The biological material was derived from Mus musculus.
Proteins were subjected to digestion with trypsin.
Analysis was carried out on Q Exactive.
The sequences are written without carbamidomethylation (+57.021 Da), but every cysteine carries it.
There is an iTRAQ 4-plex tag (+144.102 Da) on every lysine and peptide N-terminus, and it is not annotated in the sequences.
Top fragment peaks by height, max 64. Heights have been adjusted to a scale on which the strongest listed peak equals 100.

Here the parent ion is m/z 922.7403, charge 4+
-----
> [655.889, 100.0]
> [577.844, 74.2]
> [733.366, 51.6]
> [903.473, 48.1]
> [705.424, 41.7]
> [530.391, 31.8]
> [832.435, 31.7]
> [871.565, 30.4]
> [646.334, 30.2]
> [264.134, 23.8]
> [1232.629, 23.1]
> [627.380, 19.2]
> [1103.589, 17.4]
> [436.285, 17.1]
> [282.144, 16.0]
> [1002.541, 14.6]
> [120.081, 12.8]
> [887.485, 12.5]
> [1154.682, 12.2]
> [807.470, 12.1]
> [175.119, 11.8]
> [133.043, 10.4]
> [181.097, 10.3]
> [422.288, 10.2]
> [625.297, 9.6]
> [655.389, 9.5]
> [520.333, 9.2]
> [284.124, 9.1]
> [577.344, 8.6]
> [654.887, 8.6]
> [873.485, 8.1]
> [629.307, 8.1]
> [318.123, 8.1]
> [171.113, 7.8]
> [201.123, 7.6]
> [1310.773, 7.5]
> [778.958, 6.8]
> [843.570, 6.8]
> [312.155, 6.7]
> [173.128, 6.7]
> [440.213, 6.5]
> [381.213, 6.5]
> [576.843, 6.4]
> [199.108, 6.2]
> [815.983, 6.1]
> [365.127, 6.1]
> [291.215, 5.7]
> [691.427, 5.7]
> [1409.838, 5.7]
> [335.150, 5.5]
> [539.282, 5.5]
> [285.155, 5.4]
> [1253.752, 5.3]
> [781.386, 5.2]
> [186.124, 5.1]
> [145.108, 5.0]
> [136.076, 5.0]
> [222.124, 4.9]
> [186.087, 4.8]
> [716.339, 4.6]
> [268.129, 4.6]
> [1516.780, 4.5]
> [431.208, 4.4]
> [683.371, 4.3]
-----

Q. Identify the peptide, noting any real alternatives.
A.
* LKPPFPADVGVFGCPTTVANVETVAVSPTICR	99%

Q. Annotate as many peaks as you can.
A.
* 655.89 = b10++
* 577.84 = b8++
* 733.37 = y6+
* 903.47 = y8+
* 705.42 = b11++
* 530.39 = b2+
* 832.44 = y7+
* 871.57 = b5+
* 646.33 = y5+
* 1232.63 = y11+
* 627.38 = b9++
* 1103.59 = y10+
* 436.29 = b5++
* 1002.54 = y9+
* 120.08 = F immonium
* 887.49 = b14++
* 1154.68 = b8+
* 807.47 = b13++
* 175.12 = y1+
* 133.04 = C(cam) immonium
* 181.10 = PT-H2O internal
* 625.30 = PPFPAD internal
* 520.33 = b7++
* 284.12 = PAD internal
* 629.31 = y5-NH3+
* 318.12 = y2-NH3+
* 171.11 = VA internal
* 201.12 = TV internal
* 1310.77 = b10+
* 778.96 = b12++
* 843.57 = a5+
* 173.13 = TV-CO internal
* 440.21 = PADVG internal
* 199.11 = PT internal
* 365.13 = FGC internal
* 1409.84 = b11+
* 335.15 = y2+
* 539.28 = PADVGV internal
* 285.16 = VAN internal
* 1253.75 = b9+
* 145.11 = intact tag
* 186.09 = AN internal
* 716.34 = y6-NH3+
* 1516.78 = y14+
* 431.21 = y3-NH3+

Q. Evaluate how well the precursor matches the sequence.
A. Taking 922.7425 as the calculated m/z, the error equals -2.4 ppm.

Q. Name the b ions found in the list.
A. b2, b5, b7, b8, b9, b10, b11, b12, b13 and b14.

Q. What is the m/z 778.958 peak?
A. Identity of m/z 778.958: b12++ - the first 12 residues (LKPPFPADVGVF), charge 2+.

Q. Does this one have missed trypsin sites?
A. It has none.